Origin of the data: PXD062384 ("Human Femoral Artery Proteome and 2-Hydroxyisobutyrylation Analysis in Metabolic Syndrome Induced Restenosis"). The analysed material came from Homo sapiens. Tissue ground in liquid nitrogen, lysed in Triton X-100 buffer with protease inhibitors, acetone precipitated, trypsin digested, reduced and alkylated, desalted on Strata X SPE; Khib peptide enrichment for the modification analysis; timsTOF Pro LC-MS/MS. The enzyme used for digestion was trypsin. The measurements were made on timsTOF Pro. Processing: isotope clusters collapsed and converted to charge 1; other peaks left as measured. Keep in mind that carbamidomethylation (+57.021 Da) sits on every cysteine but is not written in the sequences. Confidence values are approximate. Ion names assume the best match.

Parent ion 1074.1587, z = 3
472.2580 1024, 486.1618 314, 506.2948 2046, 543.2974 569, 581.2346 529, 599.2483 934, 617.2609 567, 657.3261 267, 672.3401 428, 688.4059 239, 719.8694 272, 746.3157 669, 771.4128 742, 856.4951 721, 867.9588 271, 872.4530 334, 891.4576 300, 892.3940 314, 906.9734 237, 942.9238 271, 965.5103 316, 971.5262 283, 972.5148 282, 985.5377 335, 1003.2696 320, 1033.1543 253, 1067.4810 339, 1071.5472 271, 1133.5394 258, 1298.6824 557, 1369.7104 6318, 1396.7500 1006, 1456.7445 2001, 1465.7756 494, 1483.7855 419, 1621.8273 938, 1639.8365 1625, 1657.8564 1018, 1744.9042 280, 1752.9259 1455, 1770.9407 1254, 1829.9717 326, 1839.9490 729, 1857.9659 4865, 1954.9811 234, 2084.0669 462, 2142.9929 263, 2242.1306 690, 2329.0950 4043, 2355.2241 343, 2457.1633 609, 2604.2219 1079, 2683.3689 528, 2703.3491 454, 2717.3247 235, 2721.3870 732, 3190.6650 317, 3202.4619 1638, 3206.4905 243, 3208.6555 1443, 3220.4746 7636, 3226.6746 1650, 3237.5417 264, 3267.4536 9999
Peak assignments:
3220.4746	precursor
2329.0950	y21
2604.2219	y23
599.2483	b5-H2O
746.3157	b6-H2O
2457.1633	y22
617.2609	b5
892.3940	b7
486.1618	b4-H2O
942.9238	y17++
2717.3247	y24
Top hit: CP[Oxidation]ETLFQPSFIGM[Oxidation]ESAGIHETTYNSIMK - very weak, 30%; alternatively CP[Oxidation]ETLFQPSFIGMESAGIHETTYNSIM[Oxidation]K - very weak, 10%; alternatively something else - weak, 60%
Localization is not certain.
Observed mass: 3219.454 Da